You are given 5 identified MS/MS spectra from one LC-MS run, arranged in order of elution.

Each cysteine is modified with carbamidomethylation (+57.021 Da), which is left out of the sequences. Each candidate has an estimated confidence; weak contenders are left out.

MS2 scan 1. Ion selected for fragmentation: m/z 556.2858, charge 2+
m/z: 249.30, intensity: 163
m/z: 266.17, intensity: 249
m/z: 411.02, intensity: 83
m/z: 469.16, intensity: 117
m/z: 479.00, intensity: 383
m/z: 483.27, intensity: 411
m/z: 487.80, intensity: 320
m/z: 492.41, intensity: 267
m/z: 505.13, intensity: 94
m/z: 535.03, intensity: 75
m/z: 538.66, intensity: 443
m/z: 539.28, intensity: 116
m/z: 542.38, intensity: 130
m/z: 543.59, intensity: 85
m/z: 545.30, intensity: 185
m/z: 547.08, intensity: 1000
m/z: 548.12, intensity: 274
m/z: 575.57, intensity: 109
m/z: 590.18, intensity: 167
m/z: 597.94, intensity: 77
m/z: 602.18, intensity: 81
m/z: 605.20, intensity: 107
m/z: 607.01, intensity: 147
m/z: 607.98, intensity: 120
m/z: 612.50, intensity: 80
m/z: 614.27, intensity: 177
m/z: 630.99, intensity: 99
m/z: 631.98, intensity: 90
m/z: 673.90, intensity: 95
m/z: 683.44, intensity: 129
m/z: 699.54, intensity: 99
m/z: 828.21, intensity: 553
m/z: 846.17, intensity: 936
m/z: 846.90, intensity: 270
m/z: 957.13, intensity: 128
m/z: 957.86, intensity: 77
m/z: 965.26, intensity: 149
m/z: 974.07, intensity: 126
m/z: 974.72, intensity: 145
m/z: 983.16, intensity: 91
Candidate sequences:
1. HQYATNLHK (confidence 99%)
Fragment assignments:
m/z: 249.30, intensity: 163, assignment: n/a
m/z: 266.17, intensity: 249, assignment: b2 or y2-18
m/z: 411.02, intensity: 83, assignment: b3-18
m/z: 469.16, intensity: 117, assignment: n/a
m/z: 479.00, intensity: 383, assignment: n/a
m/z: 483.27, intensity: 411, assignment: b8^2 or b4-17
m/z: 487.80, intensity: 320, assignment: y8^2
m/z: 492.41, intensity: 267, assignment: n/a
m/z: 505.13, intensity: 94, assignment: n/a
m/z: 535.03, intensity: 75, assignment: n/a
m/z: 538.66, intensity: 443, assignment: n/a
m/z: 539.28, intensity: 116, assignment: n/a
m/z: 542.38, intensity: 130, assignment: n/a
m/z: 543.59, intensity: 85, assignment: n/a
m/z: 545.30, intensity: 185, assignment: n/a
m/z: 547.08, intensity: 1000, assignment: prec-18^2
m/z: 548.12, intensity: 274, assignment: n/a
m/z: 575.57, intensity: 109, assignment: n/a
m/z: 590.18, intensity: 167, assignment: n/a
m/z: 597.94, intensity: 77, assignment: n/a
m/z: 602.18, intensity: 81, assignment: n/a
m/z: 605.20, intensity: 107, assignment: n/a
m/z: 607.01, intensity: 147, assignment: n/a
m/z: 607.98, intensity: 120, assignment: n/a
m/z: 612.50, intensity: 80, assignment: y5
m/z: 614.27, intensity: 177, assignment: n/a
m/z: 630.99, intensity: 99, assignment: n/a
m/z: 631.98, intensity: 90, assignment: n/a
m/z: 673.90, intensity: 95, assignment: n/a
m/z: 683.44, intensity: 129, assignment: y6
m/z: 699.54, intensity: 99, assignment: n/a
m/z: 828.21, intensity: 553, assignment: b7
m/z: 846.17, intensity: 936, assignment: y7
m/z: 846.90, intensity: 270, assignment: n/a
m/z: 957.13, intensity: 128, assignment: n/a
m/z: 957.86, intensity: 77, assignment: n/a
m/z: 965.26, intensity: 149, assignment: b8
m/z: 974.07, intensity: 126, assignment: n/a
m/z: 974.72, intensity: 145, assignment: n/a
m/z: 983.16, intensity: 91, assignment: n/a

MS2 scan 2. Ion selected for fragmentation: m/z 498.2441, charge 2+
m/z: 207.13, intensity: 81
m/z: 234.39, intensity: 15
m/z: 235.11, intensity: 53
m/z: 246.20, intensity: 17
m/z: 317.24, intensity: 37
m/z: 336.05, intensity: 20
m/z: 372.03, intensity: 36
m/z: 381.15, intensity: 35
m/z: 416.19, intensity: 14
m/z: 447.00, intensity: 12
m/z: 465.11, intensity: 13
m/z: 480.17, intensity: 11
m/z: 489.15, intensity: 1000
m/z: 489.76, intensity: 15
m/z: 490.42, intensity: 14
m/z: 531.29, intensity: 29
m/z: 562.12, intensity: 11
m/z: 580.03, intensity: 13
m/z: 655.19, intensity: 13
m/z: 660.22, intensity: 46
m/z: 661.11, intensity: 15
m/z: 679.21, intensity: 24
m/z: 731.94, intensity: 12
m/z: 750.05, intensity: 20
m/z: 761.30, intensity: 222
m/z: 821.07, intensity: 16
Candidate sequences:
1. SFTEDVAAR (confidence 99%)
Fragment assignments:
m/z: 207.13, intensity: 81, assignment: a2
m/z: 234.39, intensity: 15, assignment: n/a
m/z: 235.11, intensity: 53, assignment: b2
m/z: 246.20, intensity: 17, assignment: n/a
m/z: 317.24, intensity: 37, assignment: y3
m/z: 336.05, intensity: 20, assignment: b3
m/z: 372.03, intensity: 36, assignment: y7-18^2
m/z: 381.15, intensity: 35, assignment: y7^2
m/z: 416.19, intensity: 14, assignment: n/a
m/z: 447.00, intensity: 12, assignment: n/a
m/z: 465.11, intensity: 13, assignment: n/a
m/z: 480.17, intensity: 11, assignment: n/a
m/z: 489.15, intensity: 1000, assignment: prec-18^2
m/z: 489.76, intensity: 15, assignment: n/a
m/z: 490.42, intensity: 14, assignment: n/a
m/z: 531.29, intensity: 29, assignment: y5
m/z: 562.12, intensity: 11, assignment: n/a
m/z: 580.03, intensity: 13, assignment: n/a
m/z: 655.19, intensity: 13, assignment: n/a
m/z: 660.22, intensity: 46, assignment: y6
m/z: 661.11, intensity: 15, assignment: n/a
m/z: 679.21, intensity: 24, assignment: b6
m/z: 731.94, intensity: 12, assignment: n/a
m/z: 750.05, intensity: 20, assignment: b7
m/z: 761.30, intensity: 222, assignment: y7
m/z: 821.07, intensity: 16, assignment: n/a

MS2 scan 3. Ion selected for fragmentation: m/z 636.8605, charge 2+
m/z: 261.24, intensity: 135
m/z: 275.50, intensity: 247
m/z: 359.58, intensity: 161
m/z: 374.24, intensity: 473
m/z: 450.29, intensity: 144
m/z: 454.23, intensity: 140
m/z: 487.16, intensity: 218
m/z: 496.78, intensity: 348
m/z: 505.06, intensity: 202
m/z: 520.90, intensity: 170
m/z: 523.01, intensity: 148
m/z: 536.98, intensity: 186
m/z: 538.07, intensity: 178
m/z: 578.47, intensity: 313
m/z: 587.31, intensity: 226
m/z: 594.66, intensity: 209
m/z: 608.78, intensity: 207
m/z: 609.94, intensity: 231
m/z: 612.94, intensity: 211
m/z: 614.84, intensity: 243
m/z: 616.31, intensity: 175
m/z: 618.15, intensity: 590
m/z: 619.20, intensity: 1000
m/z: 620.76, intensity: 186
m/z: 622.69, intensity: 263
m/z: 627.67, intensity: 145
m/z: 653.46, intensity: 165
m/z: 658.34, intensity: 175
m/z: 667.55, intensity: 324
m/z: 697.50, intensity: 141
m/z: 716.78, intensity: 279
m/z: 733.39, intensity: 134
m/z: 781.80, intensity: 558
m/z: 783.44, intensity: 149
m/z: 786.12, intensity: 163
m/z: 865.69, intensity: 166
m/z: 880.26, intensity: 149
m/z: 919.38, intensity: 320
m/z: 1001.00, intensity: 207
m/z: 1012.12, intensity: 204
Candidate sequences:
1. M[Oxidation]ILLQGQNLAR (confidence 90%)
Fragment assignments:
m/z: 261.24, intensity: 135, assignment: b2
m/z: 275.50, intensity: 247, assignment: n/a
m/z: 359.58, intensity: 161, assignment: n/a
m/z: 374.24, intensity: 473, assignment: b3
m/z: 450.29, intensity: 144, assignment: y8^2
m/z: 454.23, intensity: 140, assignment: n/a
m/z: 487.16, intensity: 218, assignment: b4
m/z: 496.78, intensity: 348, assignment: n/a
m/z: 505.06, intensity: 202, assignment: n/a
m/z: 520.90, intensity: 170, assignment: n/a
m/z: 523.01, intensity: 148, assignment: n/a
m/z: 536.98, intensity: 186, assignment: n/a
m/z: 538.07, intensity: 178, assignment: n/a
m/z: 578.47, intensity: 313, assignment: n/a
m/z: 587.31, intensity: 226, assignment: n/a
m/z: 594.66, intensity: 209, assignment: n/a
m/z: 608.78, intensity: 207, assignment: n/a
m/z: 609.94, intensity: 231, assignment: n/a
m/z: 612.94, intensity: 211, assignment: n/a
m/z: 614.84, intensity: 243, assignment: n/a
m/z: 616.31, intensity: 175, assignment: n/a
m/z: 618.15, intensity: 590, assignment: n/a
m/z: 619.20, intensity: 1000, assignment: n/a
m/z: 620.76, intensity: 186, assignment: n/a
m/z: 622.69, intensity: 263, assignment: n/a
m/z: 627.67, intensity: 145, assignment: prec-18^2
m/z: 653.46, intensity: 165, assignment: n/a
m/z: 658.34, intensity: 175, assignment: y6
m/z: 667.55, intensity: 324, assignment: n/a
m/z: 697.50, intensity: 141, assignment: n/a
m/z: 716.78, intensity: 279, assignment: n/a
m/z: 733.39, intensity: 134, assignment: n/a
m/z: 781.80, intensity: 558, assignment: n/a
m/z: 783.44, intensity: 149, assignment: b7-17
m/z: 786.12, intensity: 163, assignment: y7
m/z: 865.69, intensity: 166, assignment: n/a
m/z: 880.26, intensity: 149, assignment: n/a
m/z: 919.38, intensity: 320, assignment: n/a
m/z: 1001.00, intensity: 207, assignment: n/a
m/z: 1012.12, intensity: 204, assignment: n/a

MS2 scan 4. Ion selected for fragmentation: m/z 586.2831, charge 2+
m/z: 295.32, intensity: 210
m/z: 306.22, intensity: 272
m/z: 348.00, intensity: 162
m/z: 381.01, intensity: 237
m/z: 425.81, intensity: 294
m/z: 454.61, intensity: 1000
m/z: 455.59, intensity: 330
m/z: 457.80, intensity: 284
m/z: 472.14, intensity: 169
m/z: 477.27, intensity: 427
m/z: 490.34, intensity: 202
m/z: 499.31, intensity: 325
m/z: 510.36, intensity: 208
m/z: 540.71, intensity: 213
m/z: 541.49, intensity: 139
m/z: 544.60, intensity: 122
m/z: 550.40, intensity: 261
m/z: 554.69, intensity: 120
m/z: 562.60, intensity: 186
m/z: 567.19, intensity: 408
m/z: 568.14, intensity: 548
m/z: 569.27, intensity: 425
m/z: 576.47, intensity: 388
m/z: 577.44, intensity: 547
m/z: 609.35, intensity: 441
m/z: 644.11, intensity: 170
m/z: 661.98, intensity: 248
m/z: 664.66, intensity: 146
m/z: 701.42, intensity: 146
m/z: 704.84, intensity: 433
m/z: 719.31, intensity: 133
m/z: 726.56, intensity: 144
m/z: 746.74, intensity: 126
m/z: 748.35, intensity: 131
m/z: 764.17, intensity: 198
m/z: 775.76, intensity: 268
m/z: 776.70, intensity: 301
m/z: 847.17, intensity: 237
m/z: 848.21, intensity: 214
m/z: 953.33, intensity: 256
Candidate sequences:
1. AFEQSVGFMR (confidence 99%)
Fragment assignments:
m/z: 295.32, intensity: 210, assignment: n/a
m/z: 306.22, intensity: 272, assignment: y2
m/z: 348.00, intensity: 162, assignment: b3
m/z: 381.01, intensity: 237, assignment: n/a
m/z: 425.81, intensity: 294, assignment: n/a
m/z: 454.61, intensity: 1000, assignment: n/a
m/z: 455.59, intensity: 330, assignment: n/a
m/z: 457.80, intensity: 284, assignment: n/a
m/z: 472.14, intensity: 169, assignment: n/a
m/z: 477.27, intensity: 427, assignment: y8^2
m/z: 490.34, intensity: 202, assignment: n/a
m/z: 499.31, intensity: 325, assignment: n/a
m/z: 510.36, intensity: 208, assignment: y4
m/z: 540.71, intensity: 213, assignment: n/a
m/z: 541.49, intensity: 139, assignment: n/a
m/z: 544.60, intensity: 122, assignment: n/a
m/z: 550.40, intensity: 261, assignment: n/a
m/z: 554.69, intensity: 120, assignment: n/a
m/z: 562.60, intensity: 186, assignment: n/a
m/z: 567.19, intensity: 408, assignment: n/a
m/z: 568.14, intensity: 548, assignment: n/a
m/z: 569.27, intensity: 425, assignment: n/a
m/z: 576.47, intensity: 388, assignment: n/a
m/z: 577.44, intensity: 547, assignment: prec-18^2
m/z: 609.35, intensity: 441, assignment: y5
m/z: 644.11, intensity: 170, assignment: n/a
m/z: 661.98, intensity: 248, assignment: n/a
m/z: 664.66, intensity: 146, assignment: n/a
m/z: 701.42, intensity: 146, assignment: b7-18
m/z: 704.84, intensity: 433, assignment: n/a
m/z: 719.31, intensity: 133, assignment: b7
m/z: 726.56, intensity: 144, assignment: n/a
m/z: 746.74, intensity: 126, assignment: n/a
m/z: 748.35, intensity: 131, assignment: n/a
m/z: 764.17, intensity: 198, assignment: n/a
m/z: 775.76, intensity: 268, assignment: n/a
m/z: 776.70, intensity: 301, assignment: n/a
m/z: 847.17, intensity: 237, assignment: n/a
m/z: 848.21, intensity: 214, assignment: n/a
m/z: 953.33, intensity: 256, assignment: y8

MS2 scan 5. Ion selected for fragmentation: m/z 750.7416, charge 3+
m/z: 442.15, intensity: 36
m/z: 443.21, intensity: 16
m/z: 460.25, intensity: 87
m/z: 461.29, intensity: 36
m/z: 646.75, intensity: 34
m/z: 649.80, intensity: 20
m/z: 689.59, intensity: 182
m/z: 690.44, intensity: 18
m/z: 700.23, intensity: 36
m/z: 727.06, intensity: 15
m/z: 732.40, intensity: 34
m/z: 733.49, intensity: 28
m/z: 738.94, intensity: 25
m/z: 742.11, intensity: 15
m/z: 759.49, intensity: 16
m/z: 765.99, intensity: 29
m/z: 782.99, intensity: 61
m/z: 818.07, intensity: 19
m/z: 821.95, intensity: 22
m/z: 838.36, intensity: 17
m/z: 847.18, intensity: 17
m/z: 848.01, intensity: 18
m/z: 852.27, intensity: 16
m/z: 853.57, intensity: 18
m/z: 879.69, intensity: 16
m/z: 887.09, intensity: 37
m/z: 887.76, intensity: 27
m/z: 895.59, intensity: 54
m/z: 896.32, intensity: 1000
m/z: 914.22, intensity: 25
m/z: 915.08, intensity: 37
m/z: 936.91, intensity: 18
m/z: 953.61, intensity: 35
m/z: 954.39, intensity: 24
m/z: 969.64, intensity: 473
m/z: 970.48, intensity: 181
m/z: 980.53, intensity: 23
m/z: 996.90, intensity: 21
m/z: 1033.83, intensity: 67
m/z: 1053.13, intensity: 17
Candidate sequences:
1. ALKFPEAPVSEKTGSVADYIK (confidence 90%)
Fragment assignments:
m/z: 442.15, intensity: 36, assignment: n/a
m/z: 443.21, intensity: 16, assignment: n/a
m/z: 460.25, intensity: 87, assignment: b4
m/z: 461.29, intensity: 36, assignment: b4 isotope
m/z: 646.75, intensity: 34, assignment: n/a
m/z: 649.80, intensity: 20, assignment: n/a
m/z: 689.59, intensity: 182, assignment: y19^3
m/z: 690.44, intensity: 18, assignment: n/a
m/z: 700.23, intensity: 36, assignment: b13^2
m/z: 727.06, intensity: 15, assignment: n/a
m/z: 732.40, intensity: 34, assignment: n/a
m/z: 733.49, intensity: 28, assignment: n/a
m/z: 738.94, intensity: 25, assignment: n/a
m/z: 742.11, intensity: 15, assignment: n/a
m/z: 759.49, intensity: 16, assignment: n/a
m/z: 765.99, intensity: 29, assignment: n/a
m/z: 782.99, intensity: 61, assignment: y15^2
m/z: 818.07, intensity: 19, assignment: n/a
m/z: 821.95, intensity: 22, assignment: n/a
m/z: 838.36, intensity: 17, assignment: n/a
m/z: 847.18, intensity: 17, assignment: n/a
m/z: 848.01, intensity: 18, assignment: n/a
m/z: 852.27, intensity: 16, assignment: n/a
m/z: 853.57, intensity: 18, assignment: n/a
m/z: 879.69, intensity: 16, assignment: n/a
m/z: 887.09, intensity: 37, assignment: n/a
m/z: 887.76, intensity: 27, assignment: n/a
m/z: 895.59, intensity: 54, assignment: n/a
m/z: 896.32, intensity: 1000, assignment: y17^2
m/z: 914.22, intensity: 25, assignment: n/a
m/z: 915.08, intensity: 37, assignment: n/a
m/z: 936.91, intensity: 18, assignment: n/a
m/z: 953.61, intensity: 35, assignment: n/a
m/z: 954.39, intensity: 24, assignment: n/a
m/z: 969.64, intensity: 473, assignment: y18^2
m/z: 970.48, intensity: 181, assignment: n/a
m/z: 980.53, intensity: 23, assignment: n/a
m/z: 996.90, intensity: 21, assignment: n/a
m/z: 1033.83, intensity: 67, assignment: y19^2
m/z: 1053.13, intensity: 17, assignment: n/a

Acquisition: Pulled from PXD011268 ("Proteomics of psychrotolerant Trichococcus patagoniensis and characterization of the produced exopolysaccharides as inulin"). Source organism: Trichococcus patagoniensis. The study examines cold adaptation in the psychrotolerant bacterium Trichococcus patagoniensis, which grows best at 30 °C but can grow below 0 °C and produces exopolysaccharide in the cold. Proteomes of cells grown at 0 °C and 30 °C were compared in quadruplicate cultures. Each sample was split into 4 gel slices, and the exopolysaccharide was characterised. Conditions of this sample: strain: DSM 18806T; material: cells; treatment: growth at 30 °C; extract: French press lysate, in-gel tryptic digest; fraction: gel slice a. For digestion, trypsin was used. Which instrument and fragmentation? LTQ Orbitrap and CID. Fragments were measured at unit resolution, so match them within 0.5 m/z.